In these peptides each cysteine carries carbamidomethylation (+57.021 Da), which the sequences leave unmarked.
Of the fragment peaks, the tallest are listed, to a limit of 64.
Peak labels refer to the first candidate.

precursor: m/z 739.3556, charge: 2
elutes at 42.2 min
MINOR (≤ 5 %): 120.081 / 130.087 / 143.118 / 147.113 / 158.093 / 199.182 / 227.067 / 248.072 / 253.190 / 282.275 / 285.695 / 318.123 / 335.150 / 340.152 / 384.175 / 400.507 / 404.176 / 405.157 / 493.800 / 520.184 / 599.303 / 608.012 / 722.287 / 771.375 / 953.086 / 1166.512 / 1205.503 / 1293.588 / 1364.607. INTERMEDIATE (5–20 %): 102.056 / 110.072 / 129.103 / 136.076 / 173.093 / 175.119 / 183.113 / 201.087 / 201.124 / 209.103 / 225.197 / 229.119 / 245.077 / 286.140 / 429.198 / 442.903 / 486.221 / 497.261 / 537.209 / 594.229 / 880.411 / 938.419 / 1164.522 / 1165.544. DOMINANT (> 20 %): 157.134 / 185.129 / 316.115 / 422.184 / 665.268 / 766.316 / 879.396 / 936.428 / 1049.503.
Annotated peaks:
m/z 102.056: imm(E)
m/z 157.134: a2
m/z 158.093: y1-NH3
m/z 173.093: int TA
m/z 175.119: y1
m/z 185.129: b2
m/z 201.087: int AE
m/z 201.124: int DL-CO
m/z 227.067: int ED-H2O
m/z 229.119: int DL
m/z 245.077: int ED
m/z 248.072: int SC
m/z 286.140: int DLG
m/z 316.115: int AED
m/z 318.123: y2-NH3
m/z 335.150: y2
m/z 404.176: y3-H2O
m/z 405.157: y3-NH3
m/z 422.184: y3
m/z 429.198: b4
m/z 520.184: y4-NH3
m/z 537.209: y4
m/z 594.229: y5
m/z 599.303: b6
m/z 665.268: y6
m/z 766.316: y7
m/z 879.396: y8
m/z 936.428: y9
m/z 1049.503: y10
m/z 1164.522: y11
m/z 1293.588: y12
m/z 1364.607: y13
Leading candidate: IAEDLGITAGDSCR (very strong)
PTMs: only the fixed ones
Elemental formula: C59H100N18O24S
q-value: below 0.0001
Protein: ABC transporter permease (FUT82_09550, A0A0B7GY95)
Position in protein: 168-181
Measured neutral mass: 1476.697 Da
Stretches of unproven order: none

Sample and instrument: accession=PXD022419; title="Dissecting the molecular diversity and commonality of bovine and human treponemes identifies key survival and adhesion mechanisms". Sample conditions: material: cell pellet. Proteolytic enzyme: trypsin. The experiment used Q Exactive as its mass spectrometer.